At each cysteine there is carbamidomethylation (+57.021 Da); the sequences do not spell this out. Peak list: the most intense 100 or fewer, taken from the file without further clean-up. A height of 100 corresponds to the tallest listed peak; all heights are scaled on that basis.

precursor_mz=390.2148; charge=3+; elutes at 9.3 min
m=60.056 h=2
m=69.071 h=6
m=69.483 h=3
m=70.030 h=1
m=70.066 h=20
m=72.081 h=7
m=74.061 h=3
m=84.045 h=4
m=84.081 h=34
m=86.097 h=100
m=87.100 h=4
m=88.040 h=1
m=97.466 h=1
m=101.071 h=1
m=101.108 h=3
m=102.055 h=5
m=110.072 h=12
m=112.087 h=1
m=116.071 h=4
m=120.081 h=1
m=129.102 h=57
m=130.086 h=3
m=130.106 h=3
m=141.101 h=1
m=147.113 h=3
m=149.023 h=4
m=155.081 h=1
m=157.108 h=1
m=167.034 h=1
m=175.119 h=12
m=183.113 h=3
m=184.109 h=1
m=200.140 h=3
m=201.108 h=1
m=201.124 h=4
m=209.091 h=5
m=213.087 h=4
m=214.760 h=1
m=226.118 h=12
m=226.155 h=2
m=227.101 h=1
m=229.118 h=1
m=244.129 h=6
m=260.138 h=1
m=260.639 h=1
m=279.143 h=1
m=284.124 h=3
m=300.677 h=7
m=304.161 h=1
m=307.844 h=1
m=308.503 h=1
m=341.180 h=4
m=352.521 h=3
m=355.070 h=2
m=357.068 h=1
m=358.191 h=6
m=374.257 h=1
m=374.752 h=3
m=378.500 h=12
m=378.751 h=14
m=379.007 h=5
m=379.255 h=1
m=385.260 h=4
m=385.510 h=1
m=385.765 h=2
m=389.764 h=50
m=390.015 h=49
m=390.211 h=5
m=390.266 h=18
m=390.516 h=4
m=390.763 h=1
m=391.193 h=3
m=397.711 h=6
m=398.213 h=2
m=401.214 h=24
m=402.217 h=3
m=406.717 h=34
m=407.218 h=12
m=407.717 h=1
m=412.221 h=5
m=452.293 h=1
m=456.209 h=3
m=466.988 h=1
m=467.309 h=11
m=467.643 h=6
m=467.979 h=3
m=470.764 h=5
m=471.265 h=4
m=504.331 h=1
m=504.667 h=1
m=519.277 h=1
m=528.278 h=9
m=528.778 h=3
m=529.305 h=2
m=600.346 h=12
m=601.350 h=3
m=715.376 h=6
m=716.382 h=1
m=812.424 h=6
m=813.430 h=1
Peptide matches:
1. IDKPDAKPER (near certain)
Elemental formula: C50H85N15O17; Monoisotopic mass: 1167.6248 Da; Share of listed intensity explained: 53%; Backbone bonds with an ion: 9 of 9; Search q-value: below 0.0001; Measured neutral mass: 1167.623 Da; Order not fixed by the main ion series: none
What each peak is: 175.119 y1; 304.161 y2; 401.214 y3; 201.108 y3^2+; 529.305 y4; 600.346 y5; 300.677 y5^2+; 715.376 y6; 358.191 y6^2+; 812.424 y7; 406.717 y7^2+; 470.764 y8^2+; 528.278 y9^2+; 352.521 y9^3+; 229.118 b2; 157.108 y1-H2O; 397.711 y7-H2O^2+; 519.277 y9-H2O^2+; 201.124 a2; 200.140 internal-AK; 209.091 internal-PE-H2O; 213.087 internal-PD; 226.155 internal-KP; 227.101 internal-PE; 244.129 internal-DK; 284.124 internal-PDA; 341.180 internal-DKP; 412.221 internal-KPDA; 456.209 internal-DKPD; 70.066 immonium P; 84.045 immonium E-H2O; 84.081 immonium K-NH3; 86.097 immonium L/I; 88.040 immonium D; 101.108 immonium K; 102.055 immonium E; 112.087 immonium R-NH3; 87.100 immonium L/I 13C; 398.213 y7-H2O^2+ 13C; 402.217 y3 13C; 407.218 y7^2+ 13C; 407.717 y7^2+ 13C2; 471.265 y8^2+ 13C; 528.778 y9^2+ 13C; 601.350 y5 13C; 716.382 y6 13C; 813.430 y7 13C

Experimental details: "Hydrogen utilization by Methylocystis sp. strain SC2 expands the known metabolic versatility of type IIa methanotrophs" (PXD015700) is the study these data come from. The sample is from Methylocystis hydrogenophila. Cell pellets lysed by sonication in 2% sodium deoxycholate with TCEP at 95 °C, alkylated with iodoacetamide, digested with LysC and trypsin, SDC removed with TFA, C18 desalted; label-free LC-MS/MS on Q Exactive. The sample: strain: SC2; material: cells. Enzyme used for proteolysis: trypsin. Instrument | Q Exactive.